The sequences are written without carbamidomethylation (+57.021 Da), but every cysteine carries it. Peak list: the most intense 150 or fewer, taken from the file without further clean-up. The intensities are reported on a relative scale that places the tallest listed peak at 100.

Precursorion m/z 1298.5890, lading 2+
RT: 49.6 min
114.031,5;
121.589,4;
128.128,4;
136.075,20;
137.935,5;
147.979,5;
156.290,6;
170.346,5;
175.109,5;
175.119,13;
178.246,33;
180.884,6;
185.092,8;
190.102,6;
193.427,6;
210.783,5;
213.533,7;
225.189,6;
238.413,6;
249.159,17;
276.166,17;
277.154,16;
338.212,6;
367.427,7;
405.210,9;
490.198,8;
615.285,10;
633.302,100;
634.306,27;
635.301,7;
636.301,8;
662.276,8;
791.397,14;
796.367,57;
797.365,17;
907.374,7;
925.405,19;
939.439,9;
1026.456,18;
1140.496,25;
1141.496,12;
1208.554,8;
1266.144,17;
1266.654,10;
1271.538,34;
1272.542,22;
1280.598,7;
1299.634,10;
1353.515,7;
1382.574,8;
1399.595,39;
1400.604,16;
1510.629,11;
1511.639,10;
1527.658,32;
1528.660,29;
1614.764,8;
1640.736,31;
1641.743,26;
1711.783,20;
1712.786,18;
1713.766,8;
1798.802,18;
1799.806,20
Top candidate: YLTTGDFSALQQMNTEYPMETR
Chance of being right: 99%
Chemical formula: C112H170N28O39S2
Precursor mass error: +0.5 ppm
Bond coverage: 15 of 21
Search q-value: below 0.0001
Labelled peaks:
imm Y: 136.08
y1: 175.12
a2: 249.16
y2: 276.17
b2: 277.15
y3: 405.21
y5-H2O: 615.29
y5: 633.30
y5 M+1: 634.31
y6: 796.37
y6 M+1: 797.37
y7: 925.41
y8: 1026.46
y9: 1140.50
y9 M+1: 1141.50
y21-NH3 2+: 1208.55
y10: 1271.54
y10 M+1: 1272.54
y11-NH3: 1382.57
y11: 1399.60
y11 M+1: 1400.60
y12-NH3: 1510.63
y12-NH3 M+1: 1511.64
y12: 1527.66
y12 M+1: 1528.66
y13: 1640.74
y13 M+1: 1641.74
y14: 1711.78
y14 M+1: 1712.79
y15: 1798.80
y15 M+1: 1799.81

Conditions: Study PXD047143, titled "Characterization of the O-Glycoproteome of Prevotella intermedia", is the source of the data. Species: Prevotella intermedia ATCC 25611 = DSM 20706. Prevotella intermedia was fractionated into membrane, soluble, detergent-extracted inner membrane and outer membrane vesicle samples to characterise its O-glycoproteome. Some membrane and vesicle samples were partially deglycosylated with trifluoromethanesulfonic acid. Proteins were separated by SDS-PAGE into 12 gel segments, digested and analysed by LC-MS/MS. Protein cleavage by trypsin. The instrument in this experiment was Orbitrap Fusion Lumos.